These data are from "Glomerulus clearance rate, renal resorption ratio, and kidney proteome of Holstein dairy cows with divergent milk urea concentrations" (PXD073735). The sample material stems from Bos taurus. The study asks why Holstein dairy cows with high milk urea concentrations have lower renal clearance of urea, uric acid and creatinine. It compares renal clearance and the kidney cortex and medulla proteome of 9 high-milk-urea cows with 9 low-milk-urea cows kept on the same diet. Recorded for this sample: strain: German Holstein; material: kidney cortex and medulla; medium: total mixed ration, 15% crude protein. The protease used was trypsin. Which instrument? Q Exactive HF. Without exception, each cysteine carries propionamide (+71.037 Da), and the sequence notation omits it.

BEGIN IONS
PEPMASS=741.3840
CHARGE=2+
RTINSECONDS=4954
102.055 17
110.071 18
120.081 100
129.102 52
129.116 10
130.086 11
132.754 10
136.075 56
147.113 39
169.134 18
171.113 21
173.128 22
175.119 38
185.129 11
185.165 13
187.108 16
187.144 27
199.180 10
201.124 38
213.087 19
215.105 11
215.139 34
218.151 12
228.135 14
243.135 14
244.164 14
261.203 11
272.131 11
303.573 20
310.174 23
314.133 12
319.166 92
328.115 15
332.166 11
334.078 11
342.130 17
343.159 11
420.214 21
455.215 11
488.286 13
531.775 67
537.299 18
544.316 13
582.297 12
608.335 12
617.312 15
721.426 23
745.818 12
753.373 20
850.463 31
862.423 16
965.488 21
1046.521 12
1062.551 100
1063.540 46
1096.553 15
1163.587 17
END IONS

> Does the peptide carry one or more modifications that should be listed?
Yes, this peptide carries acetylation on the N-terminus.

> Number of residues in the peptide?
12 amino acid residues.

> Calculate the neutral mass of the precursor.
Take the m/z, subtract 1.00728, multiply what remains by 2, and you get 1480.753 Da.

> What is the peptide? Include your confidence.
(+42.01)-YITPDELANLYK (probable, 90%)

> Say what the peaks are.
mz,ion
1062.551,y9
319.166,b2
531.775,y9^2
136.075,immonium Y
129.102,y1-18
147.113,y1
850.463,y7
721.426,y6
310.174,y2
965.488,y8
420.214,b3
537.299,y4
102.055,immonium E
1163.587,y10
342.130,int(PDE)
582.297,y10^2
608.335,y5
314.133,int(TPD)
455.215,int(PDEL)
130.086,y1-17

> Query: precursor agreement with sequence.
The error is +5.7 ppm relative to the theoretical m/z of 741.3798.

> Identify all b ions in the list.
b2 and b3.